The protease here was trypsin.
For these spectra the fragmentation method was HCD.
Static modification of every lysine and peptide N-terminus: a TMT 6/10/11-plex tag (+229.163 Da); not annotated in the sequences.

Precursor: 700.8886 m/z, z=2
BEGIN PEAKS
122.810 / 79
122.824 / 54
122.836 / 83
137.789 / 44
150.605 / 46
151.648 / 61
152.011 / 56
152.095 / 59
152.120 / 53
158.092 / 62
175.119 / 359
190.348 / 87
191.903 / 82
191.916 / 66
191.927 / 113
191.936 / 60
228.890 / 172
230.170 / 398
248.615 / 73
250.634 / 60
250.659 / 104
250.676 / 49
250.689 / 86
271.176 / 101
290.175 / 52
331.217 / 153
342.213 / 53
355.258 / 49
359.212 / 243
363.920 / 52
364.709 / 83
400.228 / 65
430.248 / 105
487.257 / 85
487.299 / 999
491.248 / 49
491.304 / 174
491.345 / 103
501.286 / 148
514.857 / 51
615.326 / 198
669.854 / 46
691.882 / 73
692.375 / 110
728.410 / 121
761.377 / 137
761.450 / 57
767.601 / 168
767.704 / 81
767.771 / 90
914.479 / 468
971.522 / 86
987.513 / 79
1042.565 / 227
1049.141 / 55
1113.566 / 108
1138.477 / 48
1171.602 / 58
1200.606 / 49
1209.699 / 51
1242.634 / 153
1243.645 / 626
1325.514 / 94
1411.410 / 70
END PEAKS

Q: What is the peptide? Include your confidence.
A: EAANLADAGALR (0.99)

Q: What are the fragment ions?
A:
158.092  y1-NH3
175.119  y1
230.170  whole tag
271.176  y2-NH3
331.217  a1
342.213  y3-NH3
359.212  b1
430.248  b2
487.299  y5
501.286  b3
615.326  b4
691.882  precursor-H2O²⁺
692.375  precursor-NH3²⁺
728.410  b5
914.479  b7
971.522  y10
1042.565  y11
1113.566  b10

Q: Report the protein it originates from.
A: Purine nucleoside phosphorylase DeoD-type (deoD, A0A7Y7QHP9), residues 137 to 148.

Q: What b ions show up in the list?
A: b1, b2, b3, b4, b5, b7 and b10.

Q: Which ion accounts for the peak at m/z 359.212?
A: The peak at m/z 359.212 is assigned to b1, which represents the first residue (E), charge 1+.

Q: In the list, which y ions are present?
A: y1, y5, y10 and y11.